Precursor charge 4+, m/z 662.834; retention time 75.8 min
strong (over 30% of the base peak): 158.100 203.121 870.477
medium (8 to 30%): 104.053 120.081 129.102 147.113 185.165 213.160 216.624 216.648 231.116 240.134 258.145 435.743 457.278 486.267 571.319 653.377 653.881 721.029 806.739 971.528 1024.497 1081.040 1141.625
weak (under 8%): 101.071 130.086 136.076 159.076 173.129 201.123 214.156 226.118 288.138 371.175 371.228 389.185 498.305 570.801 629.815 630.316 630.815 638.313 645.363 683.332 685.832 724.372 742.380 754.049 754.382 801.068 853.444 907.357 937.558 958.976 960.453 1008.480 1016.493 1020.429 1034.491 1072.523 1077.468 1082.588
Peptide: MVGTVIMMRMNQDGLTPQQRVDK
Est. probability: 99%
Modifications: none; Chemical formula: C109H190N34O34S4; Calculated monoisotopic mass: 2647.3067 Da; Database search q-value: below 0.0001; Stretches of unproven order: M1-V2, M8-D13, G14-L15, P17-Q18, Q19-D22
Ions assigned: y1 (147.113), y5 (645.363), y7 (870.477), y7^2 (435.743), y8 (971.528), y8^2 (486.267), y10 (1141.625), y10^2 (571.319), y16^2 (958.976), y17^2 (1024.497), y17^3 (683.332), y18^2 (1081.040), y18^3 (721.029), y19^3 (754.049), y21^3 (806.739), b2 (231.116), b3 (288.138), b4 (389.185), y1-H2O (129.102), y1-NH3 (130.086), y7-NH3 (853.444), y18-NH3^2 (1072.523), b4-H2O (371.175), a2 (203.121), int(GT) (159.076), int(TV-CO) (173.129), int(VI-CO) (185.165), int(TV) (201.123), int(VI) (213.160), int(PQ) (226.118), int(VGT-H2O) (240.134), int(VGT) (258.145), int(GTVI) (371.228), int(PQQRVD) (724.372), Q immonium (101.071), M immonium (104.053), y19^3+i (754.382)

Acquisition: This sample is of Mus musculus origin. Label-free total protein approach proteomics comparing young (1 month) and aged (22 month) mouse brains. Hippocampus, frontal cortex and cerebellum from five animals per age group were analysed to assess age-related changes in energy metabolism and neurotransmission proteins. The sample: strain: C57BL/10J; extract: SDS lysate, MED FASP LysC and trypsin digest. The sample was digested using trypsin. The fragmentation method was HCD, and the measurements were made on Q Exactive HF.